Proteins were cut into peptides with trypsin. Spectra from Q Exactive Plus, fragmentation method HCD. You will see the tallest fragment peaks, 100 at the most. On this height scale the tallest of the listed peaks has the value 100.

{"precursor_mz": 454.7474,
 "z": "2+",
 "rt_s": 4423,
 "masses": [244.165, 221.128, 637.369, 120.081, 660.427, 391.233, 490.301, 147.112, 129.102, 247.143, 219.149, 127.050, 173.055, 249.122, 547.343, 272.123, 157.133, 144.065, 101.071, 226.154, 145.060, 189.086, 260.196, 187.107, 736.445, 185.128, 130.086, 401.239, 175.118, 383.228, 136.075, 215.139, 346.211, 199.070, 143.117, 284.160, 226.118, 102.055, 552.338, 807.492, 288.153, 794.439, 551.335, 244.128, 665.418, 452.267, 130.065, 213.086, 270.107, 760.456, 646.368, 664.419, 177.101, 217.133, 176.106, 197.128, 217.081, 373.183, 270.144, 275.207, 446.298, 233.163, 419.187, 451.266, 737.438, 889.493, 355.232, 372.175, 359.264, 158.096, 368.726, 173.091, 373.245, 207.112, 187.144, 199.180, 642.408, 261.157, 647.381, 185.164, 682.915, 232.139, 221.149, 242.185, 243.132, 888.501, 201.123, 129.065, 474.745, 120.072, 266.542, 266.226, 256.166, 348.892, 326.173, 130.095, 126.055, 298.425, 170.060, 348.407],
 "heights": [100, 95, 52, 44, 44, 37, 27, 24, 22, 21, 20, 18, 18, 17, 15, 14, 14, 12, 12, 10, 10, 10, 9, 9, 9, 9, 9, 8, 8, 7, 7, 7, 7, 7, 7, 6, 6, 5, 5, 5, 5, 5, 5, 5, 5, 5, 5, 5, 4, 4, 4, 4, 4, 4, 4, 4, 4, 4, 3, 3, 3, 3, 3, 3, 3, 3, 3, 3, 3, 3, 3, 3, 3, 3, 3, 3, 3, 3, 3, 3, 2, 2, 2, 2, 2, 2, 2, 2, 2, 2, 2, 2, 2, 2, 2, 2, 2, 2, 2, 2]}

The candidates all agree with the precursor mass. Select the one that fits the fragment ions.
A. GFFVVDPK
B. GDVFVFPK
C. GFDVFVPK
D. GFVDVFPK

B, i.e. GDVFVFPK. Totals of matched b and y ions: 2 for A, 9 for B, 4 for C and 5 for D.

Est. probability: 99%
Ion assignments: y1+ at 147.112, y2+ at 244.165, y3+ at 391.233, y4+ at 490.301, y5+ at 637.369, y6++ at 368.726, b2+ at 173.055, b3+ at 272.123, b4+ at 419.187, y1-H2O+ at 129.102, y1-NH3+ at 130.086, y2-H2O+ at 226.154, a2+ at 145.060, a3+ at 244.128, internal VFV at 346.211, F immonium at 120.081
Likely co-fragmented peptide: TFLTSVIK/2 at m/z 454.78, with b2+ at 249.122, y2+ at 260.196, y3+ at 359.264, y4+ at 446.298, y5+ at 547.343, y6+ at 660.427, y7+ at 807.492